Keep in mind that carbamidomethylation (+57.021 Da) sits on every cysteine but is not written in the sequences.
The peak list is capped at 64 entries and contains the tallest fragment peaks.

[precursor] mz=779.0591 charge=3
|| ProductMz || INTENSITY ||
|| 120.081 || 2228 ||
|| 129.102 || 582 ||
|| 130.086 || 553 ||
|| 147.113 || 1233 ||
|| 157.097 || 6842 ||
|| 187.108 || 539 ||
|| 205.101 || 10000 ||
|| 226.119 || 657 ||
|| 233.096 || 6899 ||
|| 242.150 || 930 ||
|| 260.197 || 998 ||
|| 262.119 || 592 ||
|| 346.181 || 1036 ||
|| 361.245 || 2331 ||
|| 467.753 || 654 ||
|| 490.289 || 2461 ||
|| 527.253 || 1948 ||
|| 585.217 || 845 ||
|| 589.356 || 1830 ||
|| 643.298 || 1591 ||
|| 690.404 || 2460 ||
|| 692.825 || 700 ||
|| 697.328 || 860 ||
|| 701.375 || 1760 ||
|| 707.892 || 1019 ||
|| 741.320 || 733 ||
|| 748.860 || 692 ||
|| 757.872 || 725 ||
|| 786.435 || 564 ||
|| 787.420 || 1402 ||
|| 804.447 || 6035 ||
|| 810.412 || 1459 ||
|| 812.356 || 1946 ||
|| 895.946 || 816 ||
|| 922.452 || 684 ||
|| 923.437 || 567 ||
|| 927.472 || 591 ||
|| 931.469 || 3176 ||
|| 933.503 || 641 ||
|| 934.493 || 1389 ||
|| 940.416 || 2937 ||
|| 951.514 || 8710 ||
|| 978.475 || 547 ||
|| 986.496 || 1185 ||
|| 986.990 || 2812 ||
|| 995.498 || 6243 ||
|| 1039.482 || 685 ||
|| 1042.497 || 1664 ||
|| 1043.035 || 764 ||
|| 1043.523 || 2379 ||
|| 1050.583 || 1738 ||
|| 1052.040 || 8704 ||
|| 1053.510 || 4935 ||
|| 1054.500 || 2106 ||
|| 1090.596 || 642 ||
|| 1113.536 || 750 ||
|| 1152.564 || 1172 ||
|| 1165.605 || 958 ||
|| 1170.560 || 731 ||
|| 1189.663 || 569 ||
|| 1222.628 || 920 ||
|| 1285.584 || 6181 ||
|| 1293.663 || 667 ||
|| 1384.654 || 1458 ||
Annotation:
* 147.11 = y1
* 260.20 = y2
* 361.25 = y3
* 490.29 = y4
* 589.36 = y5
* 690.40 = y6
* 804.45 = y7
* 951.51 = y8
* 1050.58 = y9
* 1165.61 = y10
* 1222.63 = y11
* 1293.66 = y12
* 895.95 = y16(2+)
* 931.47 = y17(2+)
* 995.50 = y18(2+)
* 1052.04 = y19(2+)
* 233.10 = b2
* 346.18 = b3
* 701.38 = b6
* 927.47 = b8
* 1042.50 = b9
* 1113.54 = b10
* 1170.56 = b11
* 1285.58 = b12
* 643.30 = b12(2+)
* 1384.65 = b13
* 692.83 = b13(2+)
* 923.44 = b17(2+)
* 129.10 = y1-H2O
* 130.09 = y1-NH3
* 786.44 = y7-H2O
* 787.42 = y7-NH3
* 933.50 = y8-H2O
* 934.49 = y8-NH3
* 467.75 = y8-NH3(2+)
* 986.50 = y18-H2O(2+)
* 986.99 = y18-NH3(2+)
* 1043.04 = y19-H2O(2+)
* 1043.52 = y19-NH3(2+)
* 205.10 = a2
* 242.15 = internal IQ
* 262.12 = internal FN
* 585.22 = internal PEDAGD
* 120.08 = immonium F
Peptide: TMIQARPEDAGDVFNTVETIK - confident
Molecular formula: C100H163N27O35S
Calculated mass: 2334.1526 Da
Precursor error: +1.2 ppm
Cleavages seen: 18 of 20
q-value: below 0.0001
Protein match: Probable fatty oxidation protein FadB (fadB, O53872)
Location: 72-92
Residues the ladder does not order: T1-M2, P7-E8

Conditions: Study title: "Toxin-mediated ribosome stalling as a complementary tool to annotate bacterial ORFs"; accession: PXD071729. Sample origin: Mycobacterium tuberculosis H37Rv. Cultures induced with anhydrotetracycline 36 h, labelled with azidohomoalanine 12 h; newly synthesized proteins captured on alkyne click-chemistry resin, on-column trypsin digestion; label-free LC-MS/MS on Orbitrap Eclipse. The peptides result from digestion with trypsin. Spectra from Orbitrap Eclipse.